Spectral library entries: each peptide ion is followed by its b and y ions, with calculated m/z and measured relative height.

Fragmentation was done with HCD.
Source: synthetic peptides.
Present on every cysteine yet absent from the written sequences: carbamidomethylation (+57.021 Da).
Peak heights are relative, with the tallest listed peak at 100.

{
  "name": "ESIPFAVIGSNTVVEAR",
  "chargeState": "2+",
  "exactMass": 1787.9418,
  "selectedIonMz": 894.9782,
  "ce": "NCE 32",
  "peaks": [[175.119,8,"y1"],[217.082,11,"b2"],[246.156,18,"y2"],[330.166,2,"b3"],[375.199,9,"y3"],[474.267,9,"y4"],[573.336,5,"y5"],[645.324,2,"b6"],[674.383,5,"y6"],[730.399,8,"y14^2+"],[744.393,2,"b7"],[788.426,9,"y7"],[875.458,17,"y8"],[932.480,100,"y9"],[1045.564,86,"y10"],[1144.632,35,"y11"],[1215.669,26,"y12"],[1362.738,9,"y13"],[1459.790,25,"y14"]]
}

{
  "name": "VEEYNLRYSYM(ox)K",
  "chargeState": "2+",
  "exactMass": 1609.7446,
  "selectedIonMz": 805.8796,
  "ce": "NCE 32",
  "peaks": [[147.113,30,"y1"],[229.118,100,"b2"],[294.148,35,"y2"],[358.161,42,"b3"],[452.730,2,"b7^2+"],[457.212,9,"y3"],[521.224,3,"b4"],[534.261,1,"b8^2+"],[544.244,6,"y4"],[545.771,2,"y8^2+"],[577.777,4,"b9^2+"],[627.303,12,"y9^2+"],[635.267,3,"b5"],[659.309,2,"b10^2+"],[691.824,27,"y10^2+"],[707.307,7,"y5"],[732.827,1,"b11^2+"],[748.351,2,"b6"],[756.345,25,"y11^2+"],[863.408,13,"y6"],[904.452,22,"b7"],[976.492,11,"y7"],[1067.516,7,"b8"],[1090.535,20,"y8"],[1154.548,27,"b9"],[1253.598,18,"y9"],[1317.611,38,"b10"],[1382.641,21,"y10"],[1464.646,8,"b11"],[1511.683,5,"y11"]]
}

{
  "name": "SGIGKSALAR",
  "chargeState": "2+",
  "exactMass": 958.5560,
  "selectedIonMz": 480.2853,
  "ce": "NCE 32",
  "peaks": [[145.061,5,"b2"],[175.119,15,"y1"],[246.156,4,"y2"],[258.145,9,"b3"],[315.166,5,"b4"],[323.206,8,"y6^2+"],[351.716,34,"y7^2+"],[359.240,6,"y3"],[408.259,23,"y8^2+"],[430.277,16,"y4"],[436.769,19,"y9^2+"],[443.261,3,"b5"],[517.309,91,"y5"],[530.293,3,"b6"],[601.330,2,"b7"],[645.404,23,"y6"],[702.426,100,"y7"],[714.414,2,"b8"],[785.452,2,"b9"],[815.510,4,"y8"]]
}

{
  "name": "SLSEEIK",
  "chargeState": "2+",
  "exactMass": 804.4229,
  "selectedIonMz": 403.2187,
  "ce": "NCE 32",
  "peaks": [[147.113,25,"y1"],[201.123,20,"b2"],[260.197,34,"y2"],[389.239,9,"y3"],[518.282,5,"y4"],[605.314,100,"y5"],[718.398,4,"y6"]]
}

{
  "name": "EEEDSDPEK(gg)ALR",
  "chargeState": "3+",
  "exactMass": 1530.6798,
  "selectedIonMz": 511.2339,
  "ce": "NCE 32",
  "peaks": [[175.119,9,"y1"],[259.092,5,"b2"],[288.203,9,"y2"],[301.193,4,"y4^2+"],[359.240,25,"y3"],[414.240,100,"y6^2+"],[471.754,5,"y7^2+"],[515.270,2,"y8^2+"],[572.783,3,"y9^2+"],[601.378,19,"y4"],[637.305,2,"y10^2+"],[705.221,2,"b6"],[730.421,14,"y5"],[827.473,33,"y6"],[942.500,4,"y7"],[1029.532,2,"y8"]]
}

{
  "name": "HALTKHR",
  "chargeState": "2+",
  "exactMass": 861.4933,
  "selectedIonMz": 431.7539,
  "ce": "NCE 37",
  "peaks": [[175.119,81,"y1"],[209.103,100,"b2"],[312.178,15,"y2"],[322.187,8,"b3"],[363.224,1,"y6^2+"],[423.235,9,"b4"],[440.273,16,"y3"],[541.320,32,"y4"],[551.330,2,"b5"],[654.405,78,"y5"],[725.442,91,"y6"]]
}

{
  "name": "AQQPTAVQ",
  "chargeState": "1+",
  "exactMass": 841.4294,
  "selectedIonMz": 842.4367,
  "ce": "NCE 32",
  "peaks": [[147.076,10,"y1"],[200.103,27,"b2"],[246.145,9,"y2"],[317.182,7,"y3"],[328.162,31,"b3"],[515.282,100,"y5"],[597.299,12,"b6"],[643.341,8,"y6"],[696.367,18,"b7"]]
}

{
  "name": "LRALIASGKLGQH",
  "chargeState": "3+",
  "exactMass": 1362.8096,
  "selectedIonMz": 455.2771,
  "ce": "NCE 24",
  "peaks": [[156.077,100,"y1"],[363.698,33,"y7^2+"],[454.241,67,"y4"],[454.314,33,"b4"],[567.398,67,"b5"],[604.877,67,"b12^2+"],[638.435,33,"b6"]]
}

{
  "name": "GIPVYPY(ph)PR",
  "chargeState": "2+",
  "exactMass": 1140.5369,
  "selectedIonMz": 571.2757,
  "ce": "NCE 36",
  "peaks": [[171.113,3,"b2"],[175.119,7,"y1"],[268.166,3,"b3"],[272.172,10,"y2"],[306.631,12,"y4^2+"],[388.162,11,"y5^2+"],[486.223,3,"y7^2+"],[515.201,3,"y3"],[612.254,100,"y4"],[775.317,94,"y5"],[874.386,24,"y6"],[971.439,13,"y7"]]
}

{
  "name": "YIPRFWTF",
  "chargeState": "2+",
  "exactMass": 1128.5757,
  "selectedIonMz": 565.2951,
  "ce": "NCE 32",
  "peaks": [[166.086,12,"y1"],[267.134,4,"y2"],[277.155,5,"b2"],[427.221,1,"y6^2+"],[677.377,1,"b5"],[853.436,100,"y6"],[863.456,3,"b6"],[964.504,3,"b7"],[966.520,1,"y7"]]
}

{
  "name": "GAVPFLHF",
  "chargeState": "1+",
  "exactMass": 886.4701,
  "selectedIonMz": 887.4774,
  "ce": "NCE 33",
  "peaks": [[228.134,8,"b3"],[303.145,92,"y2"],[325.187,7,"b4"],[416.229,18,"y3"],[472.255,12,"b5"],[585.340,14,"b6"],[660.350,100,"y5"],[722.398,29,"b7"],[759.419,5,"y6"]]
}

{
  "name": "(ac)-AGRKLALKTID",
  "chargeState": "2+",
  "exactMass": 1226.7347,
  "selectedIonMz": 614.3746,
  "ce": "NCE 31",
  "peaks": [[247.129,16,"y2"],[327.178,10,"b3"],[348.177,6,"y3"],[376.742,3,"b7^2+"],[440.790,98,"b8^2+"],[455.272,7,"b4"],[476.271,14,"y4"],[491.314,100,"b9^2+"],[547.856,85,"b10^2+"],[568.357,12,"b5"],[589.356,4,"y5"],[639.394,21,"b6"],[660.393,3,"y6"],[752.478,54,"b7"],[880.573,70,"b8"],[981.620,6,"b9"]]
}

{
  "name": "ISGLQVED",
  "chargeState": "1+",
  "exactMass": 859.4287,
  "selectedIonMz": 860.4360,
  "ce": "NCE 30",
  "peaks": [[201.123,26,"b2"],[258.145,100,"b3"],[371.229,50,"b4"],[490.214,45,"y4"],[499.287,98,"b5"],[598.356,58,"b6"],[727.398,26,"b7"]]
}

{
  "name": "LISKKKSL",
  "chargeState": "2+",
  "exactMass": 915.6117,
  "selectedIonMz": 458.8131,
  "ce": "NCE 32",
  "peaks": [[219.134,13,"y2"],[227.175,13,"b2"],[345.729,23,"y6^2+"],[347.229,16,"y3"],[402.271,38,"y7^2+"],[475.324,14,"y4"],[603.419,8,"y5"],[690.451,100,"y6"],[698.492,8,"b6"],[803.535,18,"y7"]]
}